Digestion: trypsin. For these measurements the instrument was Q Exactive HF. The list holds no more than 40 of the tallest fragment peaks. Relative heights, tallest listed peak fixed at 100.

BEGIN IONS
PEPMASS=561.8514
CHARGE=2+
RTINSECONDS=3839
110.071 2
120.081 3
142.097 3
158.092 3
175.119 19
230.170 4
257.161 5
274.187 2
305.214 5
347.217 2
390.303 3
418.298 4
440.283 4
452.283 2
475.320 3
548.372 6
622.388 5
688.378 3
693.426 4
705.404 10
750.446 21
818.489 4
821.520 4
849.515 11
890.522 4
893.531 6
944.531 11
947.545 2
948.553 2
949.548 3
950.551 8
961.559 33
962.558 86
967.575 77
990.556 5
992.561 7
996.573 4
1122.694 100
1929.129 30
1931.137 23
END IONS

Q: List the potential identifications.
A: {"(tmtpro)-LGFAGVVR": "99%"}

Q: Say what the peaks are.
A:
y1 175.12
y2 274.19
y7 705.40
b1 418.30
b2 475.32
b3 622.39
b4 693.43
b5 750.45
b6 849.52
y1-NH3 158.09
y2-NH3 257.16
y7-NH3 688.38
a1 390.30
a6 821.52
parent 1122.69
immonium F 120.08
intact tag 305.21

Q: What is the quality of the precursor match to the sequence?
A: Theoretical m/z 561.8514; mass error +0.1 ppm.

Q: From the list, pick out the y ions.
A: y1, y2 and y7.

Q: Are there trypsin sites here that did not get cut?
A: None.